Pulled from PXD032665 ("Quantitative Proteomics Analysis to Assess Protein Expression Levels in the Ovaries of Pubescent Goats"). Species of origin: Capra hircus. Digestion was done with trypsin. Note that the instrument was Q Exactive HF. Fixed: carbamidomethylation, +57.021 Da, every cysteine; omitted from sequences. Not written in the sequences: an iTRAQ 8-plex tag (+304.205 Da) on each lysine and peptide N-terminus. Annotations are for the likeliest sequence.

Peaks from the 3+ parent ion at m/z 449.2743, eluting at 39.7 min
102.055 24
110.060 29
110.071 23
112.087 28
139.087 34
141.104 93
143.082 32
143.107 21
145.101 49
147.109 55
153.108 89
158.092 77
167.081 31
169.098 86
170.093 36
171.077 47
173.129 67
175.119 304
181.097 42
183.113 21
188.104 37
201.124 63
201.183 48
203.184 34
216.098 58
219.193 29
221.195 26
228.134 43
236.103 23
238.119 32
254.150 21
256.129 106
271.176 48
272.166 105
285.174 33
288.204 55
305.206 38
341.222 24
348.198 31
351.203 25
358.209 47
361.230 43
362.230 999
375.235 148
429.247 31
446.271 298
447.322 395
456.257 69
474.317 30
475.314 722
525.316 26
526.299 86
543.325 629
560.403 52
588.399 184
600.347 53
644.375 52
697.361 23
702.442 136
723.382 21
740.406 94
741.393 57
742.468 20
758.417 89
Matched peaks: 112.09 imm(R-NH3), 141.10 internal PA-CO, 158.09 y1-NH3, 169.10 internal PA, 173.13 internal SL-CO, 175.12 y1, 183.11 internal SL-H2O, 188.10 internal NT-CO, 201.12 internal SL, 216.10 internal NT, 228.13 internal LN, 238.12 internal PAS-H2O, 256.13 internal PAS, 271.18 y2-NH3, 272.17 y5²⁺, 288.20 y2, 341.22 internal LLN, 358.21 y3-NH3, 362.23 b1, 375.24 y3, 429.25 y4-NH3, 446.27 y4, 447.32 a2, 475.31 b2, 525.32 y5-H2O, 526.30 y5-NH3, 543.33 y5, 560.40 a3, 588.40 b3, 644.38 y6, 702.44 b4, 740.41 y7-H2O, 741.39 y7-NH3, 758.42 y7
Sequence: GLLNTPASLR (prob. 99%)
Molecular formula: C52[13C]7H104N17[15N]O17; Theoretical neutral mass: 1344.8032 Da; Error: -1.6 ppm; Share of listed intensity explained: 83%; Observed mass: 1344.801 Da